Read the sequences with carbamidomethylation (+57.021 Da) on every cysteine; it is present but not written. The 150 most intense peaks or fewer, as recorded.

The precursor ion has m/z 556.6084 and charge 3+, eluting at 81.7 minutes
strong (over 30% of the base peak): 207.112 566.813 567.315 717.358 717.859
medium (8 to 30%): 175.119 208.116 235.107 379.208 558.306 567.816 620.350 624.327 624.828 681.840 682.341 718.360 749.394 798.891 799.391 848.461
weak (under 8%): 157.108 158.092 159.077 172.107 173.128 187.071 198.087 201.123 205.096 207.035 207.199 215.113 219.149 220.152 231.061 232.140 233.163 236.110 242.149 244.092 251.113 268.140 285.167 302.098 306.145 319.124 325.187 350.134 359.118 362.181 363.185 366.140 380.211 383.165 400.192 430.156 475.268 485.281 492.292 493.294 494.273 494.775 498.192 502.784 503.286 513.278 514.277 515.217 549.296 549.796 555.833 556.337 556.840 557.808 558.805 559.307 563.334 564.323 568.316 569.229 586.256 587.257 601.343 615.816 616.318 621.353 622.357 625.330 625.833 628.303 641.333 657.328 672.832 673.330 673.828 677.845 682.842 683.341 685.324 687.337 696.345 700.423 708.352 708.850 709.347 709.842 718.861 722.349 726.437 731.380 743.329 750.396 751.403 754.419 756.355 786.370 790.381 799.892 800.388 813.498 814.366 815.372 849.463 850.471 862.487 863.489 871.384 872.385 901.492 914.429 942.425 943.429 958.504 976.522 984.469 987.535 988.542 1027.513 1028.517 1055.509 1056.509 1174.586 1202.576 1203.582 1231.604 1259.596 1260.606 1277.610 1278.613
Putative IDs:
1) AYADDQRVEGAIFGR, 0.99
Mods: none | Monoisotopic mass: 1666.8063 Da | Precursor mass error: -1.8 ppm | Intensity explained: 89% | Backbone bonds with an ion: 14 of 14 | Precursor neutral mass: 1666.803 Da
Annotation:
157.108	y(1)-H2O
158.092	y(1)-NH3
159.077	int AD-CO
175.119	y(1)
187.071	int AD
205.096	int FG
207.112	a(2)
208.116	a(2) isotope
215.113	y(2)-NH3
231.061	int DD
232.140	y(2)
235.107	b(2)
236.110	b(2) isotope
242.149	int GAI
244.092	int DQ
285.167	int QR
302.098	int ADD
306.145	b(3)
350.134	int YAD
359.118	int DDQ
362.181	y(3)-NH3
363.185	y(3)-NH3 isotope
379.208	y(3)
380.211	y(3) isotope
400.192	int DQR
430.156	int ADDQ
475.268	y(4)-NH3
492.292	y(4)
493.294	y(4) isotope
494.273	y(9)-NH3++
494.775	y(9)-NH3++ isotope
502.784	y(9)++
503.286	y(9)++ isotope
513.278	int QRVE
514.277	int QRVE isotope
515.217	int DDQR
558.306	y(10)-NH3++
558.805	y(10)-NH3++ isotope
559.307	y(10)-NH3++ 2nd isotope
563.334	y(5)
566.813	y(10)++
567.315	y(10)++ isotope
567.816	y(10)++ 2nd isotope
568.316	y(10)++ 3rd isotope
615.816	y(11)-NH3++
616.318	y(11)-NH3++ isotope
620.350	y(6)
621.353	y(6) isotope
622.357	y(6) 2nd isotope
624.327	y(11)++
624.828	y(11)++ isotope
625.330	y(11)++ 2nd isotope
625.833	y(11)++ 3rd isotope
672.832	y(12)-H2O++
673.330	y(12)-NH3++
673.828	y(12)-NH3++ isotope
681.840	y(12)++
682.341	y(12)++ isotope
682.842	y(12)++ 2nd isotope
683.341	y(12)++ 3rd isotope
708.352	y(13)-H2O++
708.850	y(13)-NH3++
709.347	y(13)-NH3++ isotope
709.842	y(13)-NH3++ 2nd isotope
717.358	y(13)++
717.859	y(13)++ isotope
718.360	y(13)++ 2nd isotope
718.861	y(13)++ 3rd isotope
731.380	y(7)-H2O
749.394	y(7)
750.396	y(7) isotope
751.403	y(7) 2nd isotope
790.381	y(14)-NH3++
798.891	y(14)++
799.391	y(14)++ isotope
799.892	y(14)++ 2nd isotope
800.388	y(14)++ 3rd isotope
848.461	y(8)
849.463	y(8) isotope
850.471	y(8) 2nd isotope
987.535	y(9)-NH3
988.542	y(9)-NH3 isotope

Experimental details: Organisms in this study: Alteromonas macleodii and Ruegeria pomeroyi DSS-3. Sample details: strain: DSS-3; material: cells; medium: acetate. Cleavage enzyme: trypsin. Instrument for these spectra: Orbitrap Fusion.